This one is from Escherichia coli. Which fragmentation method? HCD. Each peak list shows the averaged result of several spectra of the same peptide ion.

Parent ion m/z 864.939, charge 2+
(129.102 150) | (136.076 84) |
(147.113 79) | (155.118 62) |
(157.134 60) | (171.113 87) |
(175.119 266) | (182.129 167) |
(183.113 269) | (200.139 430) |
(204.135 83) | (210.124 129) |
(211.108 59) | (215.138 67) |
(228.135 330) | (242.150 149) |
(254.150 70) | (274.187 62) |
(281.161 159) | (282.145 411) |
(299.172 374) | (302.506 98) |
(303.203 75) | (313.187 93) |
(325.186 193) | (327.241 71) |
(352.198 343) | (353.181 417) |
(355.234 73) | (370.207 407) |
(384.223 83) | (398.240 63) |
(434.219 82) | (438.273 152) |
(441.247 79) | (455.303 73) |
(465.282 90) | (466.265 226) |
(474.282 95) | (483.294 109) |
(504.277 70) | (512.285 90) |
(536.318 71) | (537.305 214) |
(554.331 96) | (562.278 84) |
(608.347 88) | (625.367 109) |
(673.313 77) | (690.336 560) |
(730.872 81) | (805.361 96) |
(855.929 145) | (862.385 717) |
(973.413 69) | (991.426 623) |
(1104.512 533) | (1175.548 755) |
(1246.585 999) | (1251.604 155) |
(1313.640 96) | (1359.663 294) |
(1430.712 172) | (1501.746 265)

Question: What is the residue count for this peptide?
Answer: 16 amino acid residues.

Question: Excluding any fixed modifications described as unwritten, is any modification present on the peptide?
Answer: Yes, namely carbamidomethylation on C14.

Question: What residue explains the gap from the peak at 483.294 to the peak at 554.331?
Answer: The two peaks differ by 71.037; this matches alanine (A), residue mass 71.037.

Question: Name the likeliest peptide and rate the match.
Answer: QVAAIAALEGDQQC[Carbamidomethyl]VR
Chance of being right: 99%
Competing matches: nothing close

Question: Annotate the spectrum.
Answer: y11 = 1246.585, y10 = 1175.548, y7 = 862.385, y8 = 991.426, y5 = 690.336, y9 = 1104.512, a2 = 200.139, b4-NH3 = 353.181, b3-NH3 = 282.145, b4 = 370.207, b3 = 299.172, b4-H2O = 352.198, b2 = 228.135, y12 = 1359.663, y1 = 175.119, y14 = 1501.746, b5-NH3 = 466.265, b6-NH3 = 537.305, y13 = 1430.712, b3-H2O = 281.161, internal VAA = 242.150, p-H2O++ = 855.929, b2-H2O = 210.124, b5 = 483.294, b7 = 625.367, y6 = 805.361, b6 = 554.331, b5-H2O = 465.282, b7-NH3 = 608.347, internal VA = 171.113, y4 = 562.278, y3 = 434.219, y5-NH3 = 673.313, a5 = 455.303, internal VAAI = 355.234, b6-H2O = 536.318, y8-H2O = 973.413, y2 = 274.187, b2-NH3 = 211.108

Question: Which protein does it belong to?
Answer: Glutamate-pyruvate aminotransferase AlaC (alaC, P77434), residues 282 to 297.